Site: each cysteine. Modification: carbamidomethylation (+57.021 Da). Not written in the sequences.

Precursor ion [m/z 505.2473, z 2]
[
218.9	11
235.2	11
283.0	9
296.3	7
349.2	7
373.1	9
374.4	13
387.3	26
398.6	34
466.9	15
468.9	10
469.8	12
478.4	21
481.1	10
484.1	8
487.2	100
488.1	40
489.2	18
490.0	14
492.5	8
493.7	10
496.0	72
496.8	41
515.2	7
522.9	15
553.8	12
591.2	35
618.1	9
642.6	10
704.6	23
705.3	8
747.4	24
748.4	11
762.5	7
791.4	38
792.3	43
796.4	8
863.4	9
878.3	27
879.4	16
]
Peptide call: MSSLIESDK
P(correct): 99%
Modifications: none
Calculated mass: 1008.4798 Da
Mass error: +0.3 ppm
Bond coverage: 7 of 8
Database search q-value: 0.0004
Protein's organism: Ceratopteris richardii
Measured neutral mass: 1008.480 Da
Order not shown by the fragments: S7-D8
Peaks accounted for:
349.2: y3
478.4: y4
591.2: y5
296.3: y5^2+
704.6: y6
791.4: y7
878.3: y8
218.9: b2
863.4: b8
515.2: b5-NH3
496.0: p-H2O^2+
879.4: y8 M+1

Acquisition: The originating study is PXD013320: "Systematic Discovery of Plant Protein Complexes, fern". Species: Ceratopteris richardii. The sample: run type: fraction series; material: frond extract; extract: native extract, size exclusion chromatography. Enzyme: trypsin. Mass spectrometer used: Orbitrap Fusion. Fragment m/z values are accurate only to about 0.5.